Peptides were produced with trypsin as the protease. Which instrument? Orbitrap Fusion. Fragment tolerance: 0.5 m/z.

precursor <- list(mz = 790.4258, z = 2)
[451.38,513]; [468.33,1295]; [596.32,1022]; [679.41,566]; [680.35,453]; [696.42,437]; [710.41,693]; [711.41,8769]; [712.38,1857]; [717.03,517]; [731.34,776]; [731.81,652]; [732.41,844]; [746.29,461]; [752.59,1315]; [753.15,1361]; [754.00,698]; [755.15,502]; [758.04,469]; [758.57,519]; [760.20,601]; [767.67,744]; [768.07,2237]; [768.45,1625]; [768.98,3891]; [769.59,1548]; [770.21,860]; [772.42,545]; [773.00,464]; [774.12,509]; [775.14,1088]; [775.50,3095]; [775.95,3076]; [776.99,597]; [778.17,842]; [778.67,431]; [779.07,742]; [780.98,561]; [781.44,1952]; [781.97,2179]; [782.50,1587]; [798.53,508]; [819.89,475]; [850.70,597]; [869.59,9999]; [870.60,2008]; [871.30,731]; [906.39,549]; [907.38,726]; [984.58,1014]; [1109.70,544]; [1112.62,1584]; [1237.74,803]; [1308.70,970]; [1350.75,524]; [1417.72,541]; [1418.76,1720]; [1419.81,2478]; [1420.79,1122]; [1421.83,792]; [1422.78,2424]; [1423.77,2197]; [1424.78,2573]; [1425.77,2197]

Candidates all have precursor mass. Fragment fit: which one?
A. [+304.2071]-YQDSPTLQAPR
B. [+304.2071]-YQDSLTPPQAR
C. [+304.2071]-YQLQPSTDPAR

The answer is A, [+304.2071]-YQDSPTLQAPR. Matched b and y fragment ions: 11 for A, 9 for B and 6 for C.

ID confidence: 0.99
Peak annotations: 468.33 [b1], 596.32 [b2], 711.41 [b3], 712.38 [b3 M+1], 782.50 [y7], 798.53 [b4], 869.59 [y8], 870.60 [y8 M+1], 984.58 [y9], 1109.70 [b7], 1112.62 [y10], 1237.74 [b8], 1308.70 [b9]